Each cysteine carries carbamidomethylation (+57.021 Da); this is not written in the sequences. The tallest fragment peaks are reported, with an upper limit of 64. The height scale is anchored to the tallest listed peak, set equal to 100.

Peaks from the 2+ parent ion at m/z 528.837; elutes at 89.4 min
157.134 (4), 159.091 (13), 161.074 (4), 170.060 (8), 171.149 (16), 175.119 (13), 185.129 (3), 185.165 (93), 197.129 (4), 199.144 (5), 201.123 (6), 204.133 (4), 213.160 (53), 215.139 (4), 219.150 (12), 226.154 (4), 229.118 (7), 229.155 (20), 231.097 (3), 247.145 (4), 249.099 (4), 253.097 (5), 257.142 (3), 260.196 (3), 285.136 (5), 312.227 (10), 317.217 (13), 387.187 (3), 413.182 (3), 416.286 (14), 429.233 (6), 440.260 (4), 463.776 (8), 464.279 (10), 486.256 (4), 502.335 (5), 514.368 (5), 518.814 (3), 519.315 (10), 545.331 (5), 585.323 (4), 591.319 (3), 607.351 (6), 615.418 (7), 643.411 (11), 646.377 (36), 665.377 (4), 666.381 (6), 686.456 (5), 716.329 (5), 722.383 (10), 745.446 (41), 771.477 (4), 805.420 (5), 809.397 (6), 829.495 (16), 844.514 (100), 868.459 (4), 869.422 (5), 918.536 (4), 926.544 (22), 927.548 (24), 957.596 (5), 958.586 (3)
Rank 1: VIVVTEVGLK - 0.99
Elemental formula: C49H89N11O14 | Calculated monoisotopic mass: 1055.6590 Da | Matched intensity: 57% | Neutral mass: 1055.659 Da | Residues the ladder does not order: L9-K10
Assignments: y2 260.196, y3 317.217, y4 416.286, y5 545.331, y6 646.377, y7 745.446, y8 844.514, y9 957.596, b2 213.160, b3 312.227, a2 185.165, internal VV-CO 171.149, internal VV 199.144, internal VT 201.123, internal EV 229.118, internal TE 231.097, internal TEVG 387.187, internal VVTE 429.233

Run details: The sample comes from Aquifex aeolicus. Conditions of this sample: strain: VF5; material: cells; medium: SME mineral medium with thiosulfate under H2/CO2; time: late exponential phase; extract: total protein extract (5% SDS), S-Trap digestion. The proteins were cleaved with trypsin. Precursors were fragmented using HCD; instrument: Q Exactive.